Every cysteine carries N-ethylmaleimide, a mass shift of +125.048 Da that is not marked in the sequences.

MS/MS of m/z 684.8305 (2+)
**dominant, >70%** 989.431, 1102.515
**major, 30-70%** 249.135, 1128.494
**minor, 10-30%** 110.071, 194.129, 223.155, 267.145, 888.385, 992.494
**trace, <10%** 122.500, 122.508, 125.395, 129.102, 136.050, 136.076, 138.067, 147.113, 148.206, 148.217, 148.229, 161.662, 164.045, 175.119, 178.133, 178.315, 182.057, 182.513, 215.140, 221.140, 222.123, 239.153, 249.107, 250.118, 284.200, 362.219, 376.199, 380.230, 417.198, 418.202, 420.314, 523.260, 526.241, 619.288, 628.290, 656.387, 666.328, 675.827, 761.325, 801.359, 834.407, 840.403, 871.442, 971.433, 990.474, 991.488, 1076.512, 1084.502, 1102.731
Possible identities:
1) LH(ox)ITSDYGYGAR | 90%
Modifications: oxidation on H2; Chemical formula: C60H89N17O20; Intensity explained: 62%
What each peak is: 110.071 [imm(H)]; 136.076 [imm(Y)]; 175.119 [y1]; 215.140 [internal IT]; 239.153 [a2]; 249.135 [b2-H2O]; 267.145 [b2]; 362.219 [b3-H2O]; 380.230 [b3]; 417.198 [internal ITSD]; 523.260 [y5]; 619.288 [y11-H2O^2]; 628.290 [y11^2]; 675.827 [precursor-H2O^2]; 801.359 [y7]; 888.385 [y8]; 971.433 [y9-H2O]; 989.431 [y9]; 1084.502 [y10-H2O]; 1102.515 [y10]

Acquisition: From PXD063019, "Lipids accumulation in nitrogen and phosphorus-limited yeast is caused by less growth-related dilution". The study's record names Yarrowia lipolytica and Rhodotorula toruloides. Sample details: strain: IFO0880; material: cells; method: label-free data-dependent acquisition, Orbitrap Fusion Lumos. The peptides come from proteins digested with trypsin. Fragmentation = HCD.